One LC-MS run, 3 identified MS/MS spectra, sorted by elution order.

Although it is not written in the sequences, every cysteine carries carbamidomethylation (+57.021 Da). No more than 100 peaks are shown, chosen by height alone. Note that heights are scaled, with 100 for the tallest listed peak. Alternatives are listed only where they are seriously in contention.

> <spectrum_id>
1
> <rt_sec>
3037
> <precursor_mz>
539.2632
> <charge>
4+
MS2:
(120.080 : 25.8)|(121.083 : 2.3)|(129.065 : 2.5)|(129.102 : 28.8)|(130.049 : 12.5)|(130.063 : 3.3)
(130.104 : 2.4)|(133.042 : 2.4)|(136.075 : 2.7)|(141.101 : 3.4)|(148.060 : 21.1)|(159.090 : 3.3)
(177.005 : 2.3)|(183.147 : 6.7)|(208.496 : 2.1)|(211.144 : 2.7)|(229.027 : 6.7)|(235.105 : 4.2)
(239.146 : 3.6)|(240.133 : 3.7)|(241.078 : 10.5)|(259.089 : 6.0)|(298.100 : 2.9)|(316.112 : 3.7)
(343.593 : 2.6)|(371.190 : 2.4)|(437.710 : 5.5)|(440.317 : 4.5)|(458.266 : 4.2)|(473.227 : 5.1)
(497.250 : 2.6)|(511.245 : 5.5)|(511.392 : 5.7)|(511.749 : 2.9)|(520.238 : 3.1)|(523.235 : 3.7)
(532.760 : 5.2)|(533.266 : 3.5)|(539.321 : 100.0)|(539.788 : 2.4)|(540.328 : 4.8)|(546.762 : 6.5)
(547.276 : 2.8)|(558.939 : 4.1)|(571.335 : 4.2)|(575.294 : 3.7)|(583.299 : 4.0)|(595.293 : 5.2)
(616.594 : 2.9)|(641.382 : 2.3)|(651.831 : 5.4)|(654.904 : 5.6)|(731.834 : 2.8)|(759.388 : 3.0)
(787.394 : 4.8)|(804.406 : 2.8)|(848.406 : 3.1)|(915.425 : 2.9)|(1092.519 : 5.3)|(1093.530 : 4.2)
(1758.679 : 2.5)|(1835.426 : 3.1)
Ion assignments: 148.060 y1 +E, 759.388 b7, 437.710 b8^2 +D, 511.245 b9^2 +F, 1092.519 b10 +A, 546.762 b10^2, 595.293 b11^2 +P, 651.831 b12^2 +I, 558.939 b15^3 +KED, 130.049 y1-H2O, 259.089 y2-NH3, 316.112 y3-NH3, 523.235 y9-NH3^2, 239.146 b2-H2O, 240.133 b2-NH3, 120.080 b2-H2O^2, 371.190 b7-H2O^2, 183.147 internal-PI-CO, 211.144 internal-PI, 583.299 internal-PIKED, 511.749 b9^2 iso1, 1093.530 b10 iso1
Rank 1: KQEGKSTDFAPIKEDFGQE [probable, 90%]
Modified residues: none
Theoretical neutral mass: 2153.0277 Da
Precursor mass error: -1.8 ppm
Matched intensity: 35%
Cleavages seen: 8 of 18
Protein: Microtubule-associated protein 1B (MAP1B, P46821)
Protein positions: 1457-1475

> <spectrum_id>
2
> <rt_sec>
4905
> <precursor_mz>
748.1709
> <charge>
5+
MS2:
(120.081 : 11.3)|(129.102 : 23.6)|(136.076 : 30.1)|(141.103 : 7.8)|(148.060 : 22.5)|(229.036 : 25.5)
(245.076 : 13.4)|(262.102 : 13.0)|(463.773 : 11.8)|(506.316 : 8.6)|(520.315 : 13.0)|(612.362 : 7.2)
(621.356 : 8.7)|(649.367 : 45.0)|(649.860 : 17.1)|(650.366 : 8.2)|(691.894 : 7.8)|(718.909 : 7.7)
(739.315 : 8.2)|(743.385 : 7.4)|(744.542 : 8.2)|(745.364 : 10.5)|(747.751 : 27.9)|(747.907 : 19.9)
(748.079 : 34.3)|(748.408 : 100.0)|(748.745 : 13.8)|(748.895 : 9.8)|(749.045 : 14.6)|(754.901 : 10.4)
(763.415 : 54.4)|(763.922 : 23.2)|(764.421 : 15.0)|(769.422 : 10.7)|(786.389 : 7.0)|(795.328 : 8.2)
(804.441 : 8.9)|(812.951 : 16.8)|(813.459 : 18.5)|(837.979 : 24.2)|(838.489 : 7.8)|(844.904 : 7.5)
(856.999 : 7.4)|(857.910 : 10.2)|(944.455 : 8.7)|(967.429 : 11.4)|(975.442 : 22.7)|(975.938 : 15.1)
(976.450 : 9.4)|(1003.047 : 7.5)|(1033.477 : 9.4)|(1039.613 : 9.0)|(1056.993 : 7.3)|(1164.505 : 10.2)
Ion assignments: 148.060 y1 +E, 262.102 y2 +N, 975.442 y16^2, 813.459 b7, 463.773 b8^2 +L, 1039.613 b9 +L, 520.315 b9^2, 649.367 b12^2 +SNG, 763.415 b14^2 +ID, 812.951 b15^2 +V, 245.076 y2-NH3, 120.081 b2-H2O^2, 754.901 b14-NH3^2, 804.441 b15-NH3^2, 136.076 immonium Y, 763.922 b14^2 iso1, 764.421 b14^2 iso2, 975.938 y16^2 iso1
Rank 1: KQRITADLLSNGIDVYPQKEFDEDSEDRLVNE [probable, 90%]
Modified residues: none
Theoretical neutral mass: 3735.8228 Da
Precursor mass error: -1.2 ppm
Matched intensity: 40%
Cleavages seen: 9 of 31
Protein: Septin-9 (SEPTIN9, Q9UHD8)
Protein positions: 458-489

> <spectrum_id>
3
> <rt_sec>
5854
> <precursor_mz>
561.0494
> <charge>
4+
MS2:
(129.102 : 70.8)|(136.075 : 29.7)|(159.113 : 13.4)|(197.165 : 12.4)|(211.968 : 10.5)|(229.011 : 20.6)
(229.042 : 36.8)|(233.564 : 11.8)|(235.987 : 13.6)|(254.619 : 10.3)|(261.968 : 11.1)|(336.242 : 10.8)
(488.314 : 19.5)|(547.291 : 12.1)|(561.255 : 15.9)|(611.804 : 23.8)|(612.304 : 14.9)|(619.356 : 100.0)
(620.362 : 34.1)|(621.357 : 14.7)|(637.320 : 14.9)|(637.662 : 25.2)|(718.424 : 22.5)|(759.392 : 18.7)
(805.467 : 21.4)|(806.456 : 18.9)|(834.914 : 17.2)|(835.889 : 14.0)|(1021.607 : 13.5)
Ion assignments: 488.314 y4, 619.356 y5 +M, 718.424 y6 +V, 805.467 y7 +S, 759.392 b7, 611.804 b11^2, 637.320 b17^3, 136.075 immonium Y, 612.304 b11^2 iso1, 620.362 y5 iso1
Rank 1: KILSSDDYGKDLTSVMRLLS [probable, 90%]
Modified residues: none
Theoretical neutral mass: 2240.1722 Da
Precursor mass error: -1.7 ppm
Matched intensity: 46%
Cleavages seen: 7 of 19
Protein: Spectrin beta chain, non-erythrocytic 1 (SPTBN1, Q01082)
Protein positions: 659-678

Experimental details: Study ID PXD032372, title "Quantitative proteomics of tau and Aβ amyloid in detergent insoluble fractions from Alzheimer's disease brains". The biological material was derived from Homo sapiens. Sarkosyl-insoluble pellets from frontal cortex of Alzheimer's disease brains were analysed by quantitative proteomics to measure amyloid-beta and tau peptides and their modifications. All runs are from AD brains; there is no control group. The sample: material: frontal cortex; clinical group: Alzheimer's disease. enzyme=Lys-N. These are HCD spectra acquired on Orbitrap Eclipse.